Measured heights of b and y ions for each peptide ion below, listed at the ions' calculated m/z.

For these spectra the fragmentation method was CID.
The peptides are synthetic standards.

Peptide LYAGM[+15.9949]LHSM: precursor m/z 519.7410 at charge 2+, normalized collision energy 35
237.0903 40 y2
277.1547 330 b2
348.1918 70 b3
374.1493 30 y3
381.6673 40 y7++
401.6995 20 b7++
405.2133 20 b4
445.2155 40 b8++
463.1989 130 y8++
487.2333 390 y4
552.2487 20 b5
634.2687 20 y5
665.3327 20 b6
691.2902 220 y6
762.3273 999 y7
802.3916 40 b7
889.4236 10 b8
925.3906 60 y8

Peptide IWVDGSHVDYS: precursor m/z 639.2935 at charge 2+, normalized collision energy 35
269.1132 80 y2
300.1707 490 b2
384.1401 20 y3
398.1928 20 b7++
399.2391 110 b3
440.1776 30 y8++
447.7271 10 b8++
483.2086 30 y4
489.7118 20 y9++
505.2405 90 b9++
514.2660 110 b4
571.2875 40 b5
582.7515 180 y10++
586.7722 749 b10++
620.2675 50 y5
658.3195 10 b6
707.2995 30 y6
764.3210 140 y7
795.3784 60 b7
879.3479 380 y8
894.4468 100 b8
978.4163 999 y9
1009.4738 350 b9
1164.4956 40 y10
1172.5371 50 b10

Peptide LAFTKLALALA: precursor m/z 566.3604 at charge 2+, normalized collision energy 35
185.1284 80 b2
203.1390 90 y2
274.1761 60 y3
332.1969 30 b3
387.2602 140 y4
429.7760 60 b8++
433.2445 70 b4
458.2973 30 y5
465.2946 250 b9++
474.2999 110 y9++
509.8184 40 y10++
521.8366 999 b10++
674.4236 80 b6
699.4763 60 y7
745.4607 270 b7
800.5240 80 y8
858.5447 280 b8
929.5818 569 b9
947.5924 220 y9
1018.6295 10 y10

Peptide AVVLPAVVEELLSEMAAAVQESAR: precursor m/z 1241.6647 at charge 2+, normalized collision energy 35
462.2307 70 y4
590.2892 749 y5
625.2957 20 y12++
650.4236 30 b7
689.3577 869 y6
738.3798 30 y14++
749.4920 20 b8
760.3948 999 y7
831.4319 879 y8
867.4224 20 y16++
878.5346 20 b9
902.4690 549 y9
966.4908 20 y18++
1007.5771 100 b10
1033.5095 480 y10
1050.5358 40 y20++
1107.0778 40 y21++
1120.6613 290 b11
1156.6119 10 y22++
1162.5521 320 y11
1206.1461 20 y23++
1249.5841 320 y12
1320.7773 100 b13
1362.6682 180 y13
1449.8199 80 b14
1475.7522 60 y14
1580.8604 170 b15
1604.7948 40 y15
1651.8975 280 b16
1722.9347 330 b17
1733.8374 30 y16
1793.9718 360 b18
1832.9059 30 y17
1893.0402 370 b19

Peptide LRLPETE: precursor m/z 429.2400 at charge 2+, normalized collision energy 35
148.0604 400 y1
249.1081 719 y2
270.1924 330 b2
305.1896 10 b5++
355.7134 370 b6++
372.6980 20 y6++
378.1507 30 y3
383.2765 340 b3
475.2035 260 y4
480.3293 50 b4
588.2875 410 y5
609.3719 989 b5
710.4196 999 b6
744.3887 10 y6

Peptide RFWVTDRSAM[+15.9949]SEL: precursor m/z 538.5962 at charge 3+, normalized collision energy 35
348.1765 30 y3
481.2538 60 b7++
495.2119 240 y4
513.2321 20 y9++
560.2883 50 b9++
589.3245 10 b4
633.8060 340 b10++
653.2811 10 y6
677.3221 60 b11++
741.8433 999 b12++

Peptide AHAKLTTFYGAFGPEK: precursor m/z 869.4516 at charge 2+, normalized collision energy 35
280.1404 120 b3
373.2082 150 y3
408.2354 130 b4
430.2296 230 y4
435.7452 20 b8++
508.2478 20 y9++
517.2769 30 b9++
521.3195 260 b5
545.7877 10 b10++
577.2980 230 y5
581.3062 20 b11++
609.2955 60 y11++
622.3671 200 b6
648.3351 130 y6
654.8404 70 b12++
683.3511 100 b13++
705.3566 420 y7
723.4148 210 b7
729.8850 130 y13++
731.8775 160 b14++
765.4036 509 y14++
796.3988 230 b15++
833.9330 250 y15++
1015.4883 310 y9
1033.5465 270 b9
1090.5680 120 b10
1116.5360 460 y10
1161.6051 220 b11
1217.5837 999 y11
1308.6736 250 b12
1330.6677 839 y12
1365.6949 160 b13
1458.7627 300 y13
1462.7478 30 b14
1529.7998 210 y14
1591.7904 60 b15

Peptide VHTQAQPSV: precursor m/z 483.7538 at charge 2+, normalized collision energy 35
205.1183 20 y2
237.1346 10 b2
302.1711 869 y3
381.6983 40 b7++
425.2143 220 b8++
430.2296 50 y4
466.2408 160 b4
537.2780 60 b5
665.3365 999 b6
730.3730 20 y7
849.4213 30 b8

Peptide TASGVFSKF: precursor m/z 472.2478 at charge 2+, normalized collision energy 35
166.0863 210 y1
173.0921 260 b2
260.1241 40 b3
294.1812 70 y2
314.1787 10 y5++
317.1456 20 b4
381.2133 180 y3
386.2054 100 y7++
389.7083 200 b8++
416.2140 220 b5
421.7240 10 y8++
528.2817 509 y4
563.2824 70 b6
627.3501 70 y5
650.3144 60 b7
684.3715 140 y6
771.4036 999 y7
778.4094 420 b8
842.4407 20 y8

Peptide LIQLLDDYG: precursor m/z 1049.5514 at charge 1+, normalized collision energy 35
355.2340 30 b3
468.3181 50 b4
581.4021 90 b5
582.2406 20 y5
695.3246 40 y6
696.4291 80 b6
811.4560 190 b7
823.3832 70 y7
974.5193 999 b8